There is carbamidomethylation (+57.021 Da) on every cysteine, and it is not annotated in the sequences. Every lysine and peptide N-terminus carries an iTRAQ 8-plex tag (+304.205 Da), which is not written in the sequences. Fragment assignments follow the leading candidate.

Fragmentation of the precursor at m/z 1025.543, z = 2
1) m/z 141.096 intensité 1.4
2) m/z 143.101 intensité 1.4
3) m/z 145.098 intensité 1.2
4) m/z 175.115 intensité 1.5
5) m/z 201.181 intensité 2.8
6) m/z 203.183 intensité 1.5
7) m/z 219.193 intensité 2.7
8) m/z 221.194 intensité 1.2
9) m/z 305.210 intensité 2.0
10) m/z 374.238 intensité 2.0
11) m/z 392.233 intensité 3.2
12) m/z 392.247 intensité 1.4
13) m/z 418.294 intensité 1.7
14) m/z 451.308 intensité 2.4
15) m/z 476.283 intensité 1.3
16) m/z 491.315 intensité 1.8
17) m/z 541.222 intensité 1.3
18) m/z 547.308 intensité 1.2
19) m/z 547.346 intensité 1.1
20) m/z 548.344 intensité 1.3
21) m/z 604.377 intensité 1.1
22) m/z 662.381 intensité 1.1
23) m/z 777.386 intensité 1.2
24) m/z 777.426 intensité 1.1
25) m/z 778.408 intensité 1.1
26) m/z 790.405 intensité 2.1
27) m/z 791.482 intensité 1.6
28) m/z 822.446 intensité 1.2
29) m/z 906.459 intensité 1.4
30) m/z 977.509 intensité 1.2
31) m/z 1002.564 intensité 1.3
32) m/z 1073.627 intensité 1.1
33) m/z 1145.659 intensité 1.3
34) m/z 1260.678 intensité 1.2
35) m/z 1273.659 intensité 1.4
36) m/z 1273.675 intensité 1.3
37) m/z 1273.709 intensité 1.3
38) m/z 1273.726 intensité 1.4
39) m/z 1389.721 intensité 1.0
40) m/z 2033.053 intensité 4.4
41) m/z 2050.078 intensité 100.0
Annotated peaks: y4 476.28; y7 +NEA 790.41; y9 +LV 1002.56; y12 +EAA 1273.68; b1 +S 392.25; b2 +V 491.32; b3 +G 548.34; b4 +N 662.38; b6 +DE 906.46; b10 1260.68; parent 2050.08
Proposed peptide: SVGNDEAALVNEASLTR
How sure: 90%
Modifications: only the fixed ones; Formula: C78[13C]7H144N25[15N]O32; Calculated monoisotopic mass: 2049.0645 Da; Neutral mass: 2049.071 Da; Residues the ladder does not order: L9-V10, N11-A13, S14-R17

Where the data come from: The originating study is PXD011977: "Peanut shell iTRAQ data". The sample derives from Arachis hypogaea. Proteolytic enzyme: trypsin. Mass spectrometer: TripleTOF 5600.